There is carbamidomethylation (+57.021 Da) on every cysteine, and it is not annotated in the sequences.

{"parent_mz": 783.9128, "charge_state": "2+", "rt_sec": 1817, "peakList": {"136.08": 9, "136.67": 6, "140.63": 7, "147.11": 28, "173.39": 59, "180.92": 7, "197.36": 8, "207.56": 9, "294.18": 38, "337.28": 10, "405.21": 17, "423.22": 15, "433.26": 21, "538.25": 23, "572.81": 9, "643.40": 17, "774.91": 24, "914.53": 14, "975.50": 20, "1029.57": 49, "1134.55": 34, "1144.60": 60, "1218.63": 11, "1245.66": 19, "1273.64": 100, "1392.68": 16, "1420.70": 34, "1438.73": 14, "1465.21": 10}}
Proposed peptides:
  IYRPLGLTDDEFK	very high
PTMs: none; Precursor error: +1.3 ppm; Matched intensity: 71%; Bond coverage: 7 of 12; Precursor neutral mass: 1565.811 Da
Peak annotations: 147.11 is y1 | 294.18 is y2 | 423.22 is y3 | 538.25 is y4 | 1134.55 is y10 | 433.26 is b3 | 643.40 is b5 | 914.53 is b8 | 1029.57 is b9 | 1144.60 is b10 | 572.81 is b10^2+ | 1273.64 is b11 | 1420.70 is b12 | 405.21 is y3-H2O | 774.91 is precursor-H2O^2+ | 136.08 is imm(Y)

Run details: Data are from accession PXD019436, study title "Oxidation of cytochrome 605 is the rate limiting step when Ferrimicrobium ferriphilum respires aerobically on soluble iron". Organism(s): Ferrimicrobium acidiphilum DSM 19497. The protease used was trypsin. Fragmentation was carried out by HCD, with Orbitrap Fusion as the instrument.